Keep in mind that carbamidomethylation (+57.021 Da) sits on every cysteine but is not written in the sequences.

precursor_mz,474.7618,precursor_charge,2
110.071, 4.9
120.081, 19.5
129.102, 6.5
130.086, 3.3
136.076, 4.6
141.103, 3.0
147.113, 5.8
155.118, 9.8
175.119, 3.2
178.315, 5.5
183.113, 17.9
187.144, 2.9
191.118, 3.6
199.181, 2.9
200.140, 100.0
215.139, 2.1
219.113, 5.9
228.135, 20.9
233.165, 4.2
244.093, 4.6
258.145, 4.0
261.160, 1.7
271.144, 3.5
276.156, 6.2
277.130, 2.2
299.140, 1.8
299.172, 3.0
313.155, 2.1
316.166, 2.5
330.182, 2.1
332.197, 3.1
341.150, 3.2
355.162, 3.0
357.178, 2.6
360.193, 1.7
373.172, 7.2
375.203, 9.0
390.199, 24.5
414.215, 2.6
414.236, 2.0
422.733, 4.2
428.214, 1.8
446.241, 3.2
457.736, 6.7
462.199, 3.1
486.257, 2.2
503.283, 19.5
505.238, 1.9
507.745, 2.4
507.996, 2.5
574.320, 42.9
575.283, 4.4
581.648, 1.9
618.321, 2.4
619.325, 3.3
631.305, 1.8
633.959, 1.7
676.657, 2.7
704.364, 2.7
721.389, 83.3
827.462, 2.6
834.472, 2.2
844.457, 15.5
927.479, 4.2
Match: NLFAINEK (confident)
Modifications: none
Calculated monoisotopic mass: 947.5076 Da
Mass error: +1.5 ppm
Backbone bonds with an ion: 7 of 7
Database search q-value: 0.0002
Source protein: Protocadherin Fat 4 (FAT4, Q6V0I7)
Residues: 938-945
Organism: Homo sapiens
Measured neutral mass: 947.509 Da
Order not fixed by the main ion series: none
Peak annotations: F immonium 120.081, y1-H2O 129.102, y1-NH3 130.086, y1 147.113, FA-CO internal 191.118, a2 200.140, FA internal 219.113, b2 228.135, LF-CO internal 233.165, NE internal 244.093, y2-H2O 258.145, LF internal 261.160, y2 276.156, AIN internal 299.172, LFA internal 332.197, INE internal 357.178, y3-NH3 373.172, b3 375.203, y3 390.199, AINE internal 428.214, b4 446.241, y4-NH3 486.257, y4 503.283, y5 574.320, y6-NH3 704.364, y6 721.389, y7 834.472

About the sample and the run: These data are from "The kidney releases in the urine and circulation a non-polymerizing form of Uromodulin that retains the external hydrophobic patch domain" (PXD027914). The sample material stems from Homo sapiens. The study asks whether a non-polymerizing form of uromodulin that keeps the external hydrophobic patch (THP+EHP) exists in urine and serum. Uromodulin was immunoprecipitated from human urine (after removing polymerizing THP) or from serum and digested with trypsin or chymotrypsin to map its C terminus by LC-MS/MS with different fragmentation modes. Sample conditions: method: Orbitrap Fusion Lumos, trypsin digest, EThcD. The proteins underwent trypsin digestion. The method of fragmentation was HCD.